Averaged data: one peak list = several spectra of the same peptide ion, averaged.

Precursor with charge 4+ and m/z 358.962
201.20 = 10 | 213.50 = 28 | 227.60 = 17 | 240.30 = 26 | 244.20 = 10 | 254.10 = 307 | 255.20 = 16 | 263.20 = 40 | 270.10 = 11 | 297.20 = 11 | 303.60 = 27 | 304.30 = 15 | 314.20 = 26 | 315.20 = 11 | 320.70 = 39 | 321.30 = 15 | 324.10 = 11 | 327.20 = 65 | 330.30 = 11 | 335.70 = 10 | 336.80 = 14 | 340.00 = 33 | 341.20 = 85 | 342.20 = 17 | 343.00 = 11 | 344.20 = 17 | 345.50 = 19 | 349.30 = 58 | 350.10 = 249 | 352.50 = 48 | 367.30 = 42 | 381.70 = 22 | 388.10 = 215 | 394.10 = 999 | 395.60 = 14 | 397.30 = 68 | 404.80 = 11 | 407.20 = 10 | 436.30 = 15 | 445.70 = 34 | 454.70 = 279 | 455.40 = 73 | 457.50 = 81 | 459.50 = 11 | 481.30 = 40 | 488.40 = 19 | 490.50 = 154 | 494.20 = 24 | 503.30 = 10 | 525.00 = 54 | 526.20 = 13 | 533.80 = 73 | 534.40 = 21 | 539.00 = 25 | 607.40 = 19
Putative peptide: RPISADSVILHPK, confident
Monoisotopic mass: 1431.8198 Da
Intensity explained: 61%
Bond coverage: 6 of 12
Protein: Probable clathrin heavy chain (chc1, Q10161)
Position in protein: 64-76
Species: Schizosaccharomyces pombe
Explained peaks:
- y4, 494.20
- y8++, 454.70
- y9++, 490.50
- y10++, 533.80
- y11+++, 394.10
- b2, 254.10
- b3, 367.30
- b6++, 320.70
- b3-H2O, 349.30
- y11-H2O+++ or y7-H2O++, 388.10

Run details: The material is from Schizosaccharomyces pombe. Fragmented using CID. Expect fragment mass errors of up to 0.5 m/z.